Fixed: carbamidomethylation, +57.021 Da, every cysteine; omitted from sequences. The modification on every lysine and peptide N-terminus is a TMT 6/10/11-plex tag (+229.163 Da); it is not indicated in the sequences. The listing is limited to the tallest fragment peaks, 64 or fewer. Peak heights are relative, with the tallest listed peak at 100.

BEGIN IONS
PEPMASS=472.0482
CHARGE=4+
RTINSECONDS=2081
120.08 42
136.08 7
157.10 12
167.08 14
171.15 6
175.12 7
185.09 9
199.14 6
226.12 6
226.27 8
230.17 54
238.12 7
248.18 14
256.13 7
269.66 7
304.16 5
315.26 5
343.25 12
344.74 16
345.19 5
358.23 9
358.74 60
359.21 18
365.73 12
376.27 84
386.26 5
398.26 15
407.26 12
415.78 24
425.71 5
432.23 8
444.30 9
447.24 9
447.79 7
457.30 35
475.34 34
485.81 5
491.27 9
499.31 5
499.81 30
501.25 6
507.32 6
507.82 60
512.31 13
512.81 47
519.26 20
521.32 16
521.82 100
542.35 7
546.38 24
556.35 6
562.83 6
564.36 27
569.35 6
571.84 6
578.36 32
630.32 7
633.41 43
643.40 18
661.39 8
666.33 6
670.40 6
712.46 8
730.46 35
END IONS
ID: EKPQTLPSAVK
ID confidence: 0.99
Chemical formula: C77[13C]12H152N17[15N]3O23
Calculated monoisotopic mass: 1884.1653 Da
Error: -0.8 ppm
Intensity explained: 56%
Bonds covered: 9 of 10
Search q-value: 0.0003
Protein: Nuclear inhibitor of protein phosphatase 1 (PPP1R8, Q12972)
Location: 128-138
Taxon: Homo sapiens
Measured neutral mass: 1884.164 Da
Residues whose order the peaks leave open: Q4-T5
Fragment matches: y1 at 376.27 | y2 at 475.34 | y3 at 546.38 | y4 at 633.41 | y5 at 730.46 | y5++ at 365.73 | b1 at 359.21 | b2++ at 358.74 | b3++ at 407.26 | b5++ at 521.82 | b6++ at 578.36 | b8++ at 670.40 | y5-H2O at 712.46 | b3-H2O++ at 398.26 | b5-H2O++ at 512.81 | b6-H2O++ at 569.35 | b8-H2O++ at 661.39 | PS-CO internal at 157.10 | PS-H2O internal at 167.08 | PS internal at 185.09 | PQ internal at 226.12 | PSA-H2O internal at 238.12 | PSA internal at 256.13 | cleaved tag at 230.17

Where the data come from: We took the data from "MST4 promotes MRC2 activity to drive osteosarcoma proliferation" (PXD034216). Organism: Homo sapiens. The sample: strain: SaOS-2; material: osteosarcoma cells; tmt mix: MST4 overexpression and empty vector control, three replicates each. Peptides were produced with trypsin as the protease. Acquired on Orbitrap Fusion with HCD.